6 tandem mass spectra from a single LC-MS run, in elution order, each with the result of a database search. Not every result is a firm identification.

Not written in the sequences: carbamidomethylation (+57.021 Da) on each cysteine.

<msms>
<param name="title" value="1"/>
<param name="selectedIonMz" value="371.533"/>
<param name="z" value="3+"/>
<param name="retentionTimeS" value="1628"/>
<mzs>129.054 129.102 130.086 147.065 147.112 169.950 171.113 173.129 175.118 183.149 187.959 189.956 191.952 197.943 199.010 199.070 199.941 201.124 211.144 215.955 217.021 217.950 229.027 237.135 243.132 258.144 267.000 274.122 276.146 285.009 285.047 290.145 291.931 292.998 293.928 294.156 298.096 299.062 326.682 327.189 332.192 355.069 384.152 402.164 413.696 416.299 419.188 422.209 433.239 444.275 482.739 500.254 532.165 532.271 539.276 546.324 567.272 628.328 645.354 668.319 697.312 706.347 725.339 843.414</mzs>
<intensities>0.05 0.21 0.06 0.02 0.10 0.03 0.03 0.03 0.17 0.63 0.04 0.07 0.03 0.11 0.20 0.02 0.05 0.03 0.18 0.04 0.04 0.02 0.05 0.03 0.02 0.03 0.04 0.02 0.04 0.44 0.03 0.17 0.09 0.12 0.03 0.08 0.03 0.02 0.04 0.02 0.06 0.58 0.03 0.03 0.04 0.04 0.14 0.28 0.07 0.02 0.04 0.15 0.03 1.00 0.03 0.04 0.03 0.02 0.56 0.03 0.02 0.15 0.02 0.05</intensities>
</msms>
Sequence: LGVHCITGQK
P(correct): 99%
Elemental formula: C47H81N15O14S
Bonds covered: 8 of 9
Species: Homo sapiens
Assigned peaks: 147.112 (y1+), 332.192 (y3+), 433.239 (y4+), 546.324 (y5+), 706.347 (y6+), 843.414 (y7+), 422.209 (y7++), 500.254 (y9++), 171.113 (b2+), 567.272 (b5+), 129.102 (y1-H2O+), 130.086 (y1-NH3+), 258.144 (y2-NH3+), 413.696 (y7-NH3++), 539.276 (a5+)

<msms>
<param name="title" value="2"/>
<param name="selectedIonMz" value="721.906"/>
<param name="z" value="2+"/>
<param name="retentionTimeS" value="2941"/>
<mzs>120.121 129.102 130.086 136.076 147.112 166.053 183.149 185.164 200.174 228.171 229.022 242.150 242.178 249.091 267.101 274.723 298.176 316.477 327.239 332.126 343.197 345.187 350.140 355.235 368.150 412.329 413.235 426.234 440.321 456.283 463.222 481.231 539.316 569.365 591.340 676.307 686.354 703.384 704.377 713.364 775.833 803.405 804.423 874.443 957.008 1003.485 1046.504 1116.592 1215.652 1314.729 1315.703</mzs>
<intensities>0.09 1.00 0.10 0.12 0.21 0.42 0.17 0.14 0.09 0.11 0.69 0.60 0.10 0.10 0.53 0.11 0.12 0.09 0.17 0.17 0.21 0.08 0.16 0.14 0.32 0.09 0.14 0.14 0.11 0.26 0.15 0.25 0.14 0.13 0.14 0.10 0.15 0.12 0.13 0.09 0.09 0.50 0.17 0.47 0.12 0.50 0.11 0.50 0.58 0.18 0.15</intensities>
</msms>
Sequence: KVVLEAPDETTLK
P(correct): 99%
Elemental formula: C64H111N15O22
Bonds covered: 8 of 12
Species: Homo sapiens
Assigned peaks: 147.112 (y1+), 591.340 (y5+), 803.405 (y7+), 874.443 (y8+), 1003.485 (y9+), 1116.592 (y10+), 1215.652 (y11+), 1314.729 (y12+), 228.171 (b2+), 327.239 (b3+), 440.321 (b4+), 569.365 (b5+), 129.102 (y1-H2O+), 130.086 (y1-NH3+), 200.174 (a2+), 412.329 (a4+)

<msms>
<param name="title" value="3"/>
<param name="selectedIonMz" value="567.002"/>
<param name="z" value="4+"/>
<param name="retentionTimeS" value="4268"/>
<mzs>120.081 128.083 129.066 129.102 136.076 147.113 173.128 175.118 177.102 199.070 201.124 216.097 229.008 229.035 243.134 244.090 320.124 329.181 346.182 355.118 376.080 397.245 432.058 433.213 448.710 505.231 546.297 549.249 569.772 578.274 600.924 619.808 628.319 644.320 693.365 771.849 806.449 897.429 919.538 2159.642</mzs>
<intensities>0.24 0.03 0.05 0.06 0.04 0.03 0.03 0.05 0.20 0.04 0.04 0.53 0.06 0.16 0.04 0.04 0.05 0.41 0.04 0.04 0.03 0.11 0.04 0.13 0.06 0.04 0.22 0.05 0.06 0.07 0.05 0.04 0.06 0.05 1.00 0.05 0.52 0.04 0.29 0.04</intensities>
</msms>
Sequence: GFDQQM(ox)SSMVIEHMASHGTR
P(correct): 80%
Also possible: GFDQQMSSM(ox)VIEHMASHGTR (10%)
Localization is not certain.
Species: Homo sapiens
Assigned peaks, taking the likeliest candidate: 175.118 (y1+), 628.319 (y6+), 448.710 (y8++), 569.772 (y10++), 771.849 (y14++), 320.124 (b3+), 177.102 (a2+), 120.081 (immonium F)
Looks chimeric with: TNLIFLSGNR/2 at m/z 567.82, with 216.097 (b2+), 329.181 (b3+), 346.182 (y3+), 433.213 (y4+), 546.297 (y5+), 693.365 (y6+), 806.449 (y7+), 919.538 (y8+)

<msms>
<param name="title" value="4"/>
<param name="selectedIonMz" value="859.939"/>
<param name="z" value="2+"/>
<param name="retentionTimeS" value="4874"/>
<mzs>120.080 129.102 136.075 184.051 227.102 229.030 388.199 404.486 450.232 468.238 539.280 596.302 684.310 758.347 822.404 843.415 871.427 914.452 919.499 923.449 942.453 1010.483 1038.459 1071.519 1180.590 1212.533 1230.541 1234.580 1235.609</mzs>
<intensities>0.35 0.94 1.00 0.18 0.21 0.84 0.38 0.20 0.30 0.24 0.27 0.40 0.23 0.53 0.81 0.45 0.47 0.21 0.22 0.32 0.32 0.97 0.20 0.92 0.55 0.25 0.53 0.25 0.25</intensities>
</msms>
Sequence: (pyro)-QVISGAGISTPQYSTAR
P(correct): 90%
Elemental formula: C74H119N21O26
Bonds covered: 6 of 16
Species: Homo sapiens
Assigned peaks: 822.404 (y7+), 923.449 (y8+), 1010.483 (y9+), 1180.590 (y11+), 468.238 (b5+), 539.280 (b6+), 596.302 (b7+), 1234.580 (y12-NH3+), 450.232 (b5-H2O+), 136.075 (immonium Y)

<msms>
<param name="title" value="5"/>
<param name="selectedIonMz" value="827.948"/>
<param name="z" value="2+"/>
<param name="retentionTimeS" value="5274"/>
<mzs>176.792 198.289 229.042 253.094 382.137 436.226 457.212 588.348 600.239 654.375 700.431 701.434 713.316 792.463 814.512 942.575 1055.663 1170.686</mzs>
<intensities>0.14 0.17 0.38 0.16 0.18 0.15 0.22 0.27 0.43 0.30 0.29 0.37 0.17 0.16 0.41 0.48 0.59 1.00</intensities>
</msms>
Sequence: AFEHDLQLLVSQVR
P(correct): 99%
Elemental formula: C74H119N21O22
Bonds covered: 7 of 13
Species: Homo sapiens
Assigned peaks: 588.348 (y5+), 701.434 (y6+), 814.512 (y7+), 942.575 (y8+), 1055.663 (y9+), 1170.686 (y10+), 654.375 (y11++), 600.239 (b5+), 713.316 (b6+), 253.094 (int HD), 382.137 (int EHD)

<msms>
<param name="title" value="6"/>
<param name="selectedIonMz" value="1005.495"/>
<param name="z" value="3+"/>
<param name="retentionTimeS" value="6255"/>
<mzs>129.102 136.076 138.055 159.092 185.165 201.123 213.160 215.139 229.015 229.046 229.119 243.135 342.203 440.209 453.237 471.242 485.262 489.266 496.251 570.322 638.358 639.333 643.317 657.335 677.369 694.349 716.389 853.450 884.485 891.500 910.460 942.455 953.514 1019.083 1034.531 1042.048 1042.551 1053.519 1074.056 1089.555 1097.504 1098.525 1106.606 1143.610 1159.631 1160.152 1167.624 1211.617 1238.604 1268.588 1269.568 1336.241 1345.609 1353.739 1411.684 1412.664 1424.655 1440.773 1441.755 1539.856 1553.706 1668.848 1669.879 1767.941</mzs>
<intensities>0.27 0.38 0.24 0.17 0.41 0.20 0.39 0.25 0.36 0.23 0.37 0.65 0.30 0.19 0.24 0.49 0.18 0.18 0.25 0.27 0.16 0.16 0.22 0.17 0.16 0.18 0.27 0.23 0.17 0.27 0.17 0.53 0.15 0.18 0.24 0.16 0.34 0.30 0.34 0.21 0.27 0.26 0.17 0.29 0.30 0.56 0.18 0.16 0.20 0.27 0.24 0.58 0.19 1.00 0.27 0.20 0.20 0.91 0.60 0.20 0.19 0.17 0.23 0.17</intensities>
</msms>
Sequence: VLLDAVCNHLNLVEGDYFGLEFPDHK
P(correct): 90%
Elemental formula: C137H204N34O41S
Bonds covered: 7 of 25
Species: Homo sapiens
Assigned peaks: 496.251 (y4+), 643.317 (y5+), 942.455 (y8+), 1089.555 (y9+), 1424.655 (y12+), 1553.706 (y13+), 213.160 (b2+), 129.102 (y1-H2O+), 185.165 (a2+), 136.076 (immonium Y)
Looks chimeric with: ELVEVSPLENAIQVVENK/2 at m/z 1005.54, with 243.135 (b2+), 342.203 (b3+), 471.242 (b4+), 489.266 (y4+), 1353.739 (y12+), 1440.773 (y13+), 1767.941 (y16+)

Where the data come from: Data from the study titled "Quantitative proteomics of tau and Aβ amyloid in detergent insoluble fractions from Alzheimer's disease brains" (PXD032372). Species of origin: Homo sapiens. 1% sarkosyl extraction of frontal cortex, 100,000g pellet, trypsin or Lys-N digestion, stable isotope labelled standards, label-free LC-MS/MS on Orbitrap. Recorded for this sample: material: frontal cortex; clinical group: Alzheimer's disease. The protease used was trypsin. Mass spectrometer: Orbitrap Eclipse. Fragmentation method: HCD.